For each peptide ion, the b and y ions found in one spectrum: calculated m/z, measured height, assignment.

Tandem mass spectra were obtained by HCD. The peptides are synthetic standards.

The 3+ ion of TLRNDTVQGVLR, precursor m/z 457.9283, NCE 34
m/z 572.3515 (I=100) y5
m/z 444.2929 (I=83) y4
m/z 701.3577 (I=65) b6
m/z 175.1190 (I=51) y1
m/z 600.3100 (I=38) b5
m/z 800.4261 (I=18) b7
m/z 288.2030 (I=17) y2
m/z 671.4199 (I=11) y6
m/z 351.1825 (I=8) b6²⁺
m/z 387.2714 (I=7) y3
m/z 579.3229 (I=6) y10²⁺
m/z 215.1390 (I=6) b2
m/z 300.6586 (I=5) b5²⁺
m/z 186.1237 (I=4) b3²⁺
m/z 485.2831 (I=4) b4
m/z 371.2401 (I=3) b3

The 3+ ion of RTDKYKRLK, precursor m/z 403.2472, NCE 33
m/z 147.1128 (I=100) y1
m/z 373.1830 (I=73) b3
m/z 544.3929 (I=45) y4
m/z 416.2980 (I=41) y3
m/z 707.4563 (I=35) y5
m/z 501.2780 (I=23) b4
m/z 260.1969 (I=21) y2
m/z 474.7723 (I=18) b7²⁺

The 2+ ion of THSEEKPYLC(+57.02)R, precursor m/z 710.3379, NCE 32
m/z 1181.5619 (I=100) y9
m/z 239.1139 (I=98) b2
m/z 708.3497 (I=70) y5
m/z 659.8141 (I=29) y10²⁺
m/z 1094.5299 (I=27) y8
m/z 836.4447 (I=27) y6
m/z 591.2846 (I=20) y9²⁺
m/z 326.1459 (I=19) b3
m/z 965.4873 (I=18) y7
m/z 584.2311 (I=12) b5
m/z 712.3260 (I=10) b6
m/z 175.1190 (I=9) y1
m/z 455.1885 (I=8) b4
m/z 335.1496 (I=5) y2
m/z 611.2970 (I=5) y4
m/z 448.2337 (I=2) y3
m/z 1245.5569 (I=1) b10
m/z 1085.5262 (I=1) b9

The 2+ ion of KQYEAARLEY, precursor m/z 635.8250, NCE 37
m/z 1014.4891 (I=100) y8
m/z 851.4258 (I=55) y7
m/z 722.3832 (I=42) y6
m/z 1142.5476 (I=42) y9
m/z 257.1608 (I=24) b2
m/z 651.3461 (I=12) y5
m/z 182.0812 (I=11) y1
m/z 580.3090 (I=7) y4
m/z 420.2242 (I=5) b3
m/z 424.2247 (I=3) b7²⁺
m/z 549.2667 (I=2) b4
m/z 545.2880 (I=2) b9²⁺
m/z 311.1237 (I=1) y2
m/z 847.4421 (I=1) b7
m/z 691.3409 (I=1) b6
m/z 620.3038 (I=1) b5
m/z 1089.5687 (I=1) b9
m/z 480.7667 (I=1) b8²⁺
m/z 960.5261 (I=1) b8